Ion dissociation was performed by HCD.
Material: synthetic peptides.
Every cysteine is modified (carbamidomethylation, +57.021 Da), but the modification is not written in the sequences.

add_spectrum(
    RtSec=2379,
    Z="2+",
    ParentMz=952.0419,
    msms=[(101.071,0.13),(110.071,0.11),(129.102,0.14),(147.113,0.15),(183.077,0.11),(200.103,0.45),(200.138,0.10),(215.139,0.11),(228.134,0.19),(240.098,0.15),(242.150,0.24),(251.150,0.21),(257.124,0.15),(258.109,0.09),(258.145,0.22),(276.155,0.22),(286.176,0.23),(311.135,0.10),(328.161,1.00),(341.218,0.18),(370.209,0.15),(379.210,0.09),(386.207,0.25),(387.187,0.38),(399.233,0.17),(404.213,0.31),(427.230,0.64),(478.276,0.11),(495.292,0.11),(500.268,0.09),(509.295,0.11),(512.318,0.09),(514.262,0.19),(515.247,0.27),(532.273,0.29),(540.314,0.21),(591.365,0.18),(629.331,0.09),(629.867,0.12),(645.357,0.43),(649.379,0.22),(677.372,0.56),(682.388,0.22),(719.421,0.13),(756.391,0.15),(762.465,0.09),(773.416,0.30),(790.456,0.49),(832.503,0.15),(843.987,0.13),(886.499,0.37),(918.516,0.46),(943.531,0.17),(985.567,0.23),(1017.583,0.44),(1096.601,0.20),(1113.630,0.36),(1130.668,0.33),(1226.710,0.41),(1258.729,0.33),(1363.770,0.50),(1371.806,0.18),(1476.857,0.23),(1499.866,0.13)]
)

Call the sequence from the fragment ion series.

Converting the precursor at m/z 952.0419 (2+) to neutral mass gives 1902.069 Da.

The y-ion series, read from the C-terminus, with a start of 19.018 (water plus a proton):
y1 147.113: +128.095 = K
y2 276.155: +129.042 = E
y3 404.213: +128.058 = Q
y4 532.273: +128.060 = Q
y5 645.357: +113.084 = L/I
y6 773.416: +128.059 = Q
y7 886.499: +113.083 = L/I
y8 985.567: +99.068 = V
y9 1113.630: +128.063 = Q
y10 1226.710: +113.080 = L/I
y11 1363.770: +137.060 = H
y12 1476.857: +113.087 = L/I
From: last y ion; to: whole peptide (MH+); difference: 426.22 = a gap (residues unknown)

With a proton (1.007) as the starting point, the b ladder from the N-terminus reads:
b2 200.103: +199.096 = a mass that would fit A + Q
b3 328.161: +128.058 = Q
b4 427.230: +99.069 = V
b5 540.314: +113.084 = L/I
b6 677.372: +137.058 = H
b7 790.456: +113.084 = L/I
b8 918.516: +128.060 = Q
b9 1017.583: +99.067 = V
b10 1130.668: +113.085 = L/I
b11 1258.729: +128.061 = Q
b12 1371.806: +113.077 = L/I
b13 1499.866: +128.060 = Q
MH+ less water exceeds the last b ion by 385.20, corresponding to a gap (residues unknown)

Combined: [199.096 Da]QVLHLQVLQLQQEK. These steps give only the mass of each gap. I and L are not distinguished.

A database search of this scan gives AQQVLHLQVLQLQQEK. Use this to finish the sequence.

199.096 = AQ (calculated 199.096)
Whole peptide: calculated 1902.069 Da, measured 1902.069.

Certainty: 0.99
Peak annotations:
- immonium Q, 101.071
- immonium H, 110.071
- y1-H2O, 129.102
- y1, 147.113
- b2-NH3, 183.077
- b2, 200.103
- internal QV-CO, 200.138
- internal QV, 228.134
- internal QE-H2O, 240.098
- internal LQ, 242.150
- internal LH, 251.150
- internal QQ, 257.124
- internal QE, 258.109
- y2-H2O, 258.145
- y2, 276.155
- b3-NH3, 311.135
- b3, 328.161
- internal QVL, 341.218
- internal QLQ, 370.209
- internal HLQ, 379.210
- y3-H2O, 386.207
- y3-NH3, 387.187
- a4, 399.233
- y3, 404.213
- b4, 427.230
- internal QVLH, 478.276
- b9²⁺, 509.295
- a5, 512.318
- y4-H2O, 514.262
- y4-NH3, 515.247
- y4, 532.273
- b5, 540.314
- b11²⁺, 629.867
- y5, 645.357
- a6, 649.379
- b6, 677.372
- y11²⁺, 682.388
- y6-NH3, 756.391
- a7, 762.465
- y6, 773.416
- b7, 790.456
- y14-NH3²⁺, 843.987
- y7, 886.499
- b8, 918.516
- p-NH3²⁺, 943.531
- y8, 985.567
- b9, 1017.583
- y9-NH3, 1096.601
- y9, 1113.630
- b10, 1130.668
- y10, 1226.710
- b11, 1258.729
- y11, 1363.770
- b12, 1371.806
- y12, 1476.857
- b13, 1499.866